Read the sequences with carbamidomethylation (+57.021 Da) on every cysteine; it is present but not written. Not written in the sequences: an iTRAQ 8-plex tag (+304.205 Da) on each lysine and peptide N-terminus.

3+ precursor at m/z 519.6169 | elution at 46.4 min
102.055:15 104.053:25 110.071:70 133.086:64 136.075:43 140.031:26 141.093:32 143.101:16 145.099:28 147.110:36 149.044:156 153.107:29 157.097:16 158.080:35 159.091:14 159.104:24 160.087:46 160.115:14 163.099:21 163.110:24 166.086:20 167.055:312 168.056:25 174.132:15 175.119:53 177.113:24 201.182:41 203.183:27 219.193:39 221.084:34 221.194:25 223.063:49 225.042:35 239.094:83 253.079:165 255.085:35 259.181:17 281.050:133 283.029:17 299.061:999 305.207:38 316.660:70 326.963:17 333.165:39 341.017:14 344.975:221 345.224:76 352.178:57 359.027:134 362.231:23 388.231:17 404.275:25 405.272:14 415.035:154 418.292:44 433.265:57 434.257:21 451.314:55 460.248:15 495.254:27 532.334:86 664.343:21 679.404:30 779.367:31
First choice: GAVFVN(deam)GFN(deam)LGR
Reliability: highly likely, 90%
Molecular formula: C64[13C]7H109N18[15N]O20
Theoretical neutral mass: 1555.8301 Da
Error: -0.8 ppm
Cleavages seen: 9 of 11
Protein: Beta-galactosidase (C7M84_012111, A0A3R7PF85)
Protein's organism: Penaeus vannamei
Measured neutral mass: 1555.829 Da
Stretches of unproven order: G7-F8, L10-G11
Ion assignments: y1 at 175.12 | y3 at 345.22 | b1 at 362.23 | a2 at 405.27 | b2 at 433.27 | y4 at 460.25 | b3 at 532.33 | y6 at 664.34 | b4 at 679.40 | y7 at 779.37

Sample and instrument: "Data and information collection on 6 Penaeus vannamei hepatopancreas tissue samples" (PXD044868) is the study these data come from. Material from Penaeus vannamei was analysed. Experimental condition: material: hepatopancreas; treatment: white spot syndrome virus infection; time: 12 h post infection. Peptides were produced with trypsin as the protease. Instrument used: Q Exactive HF.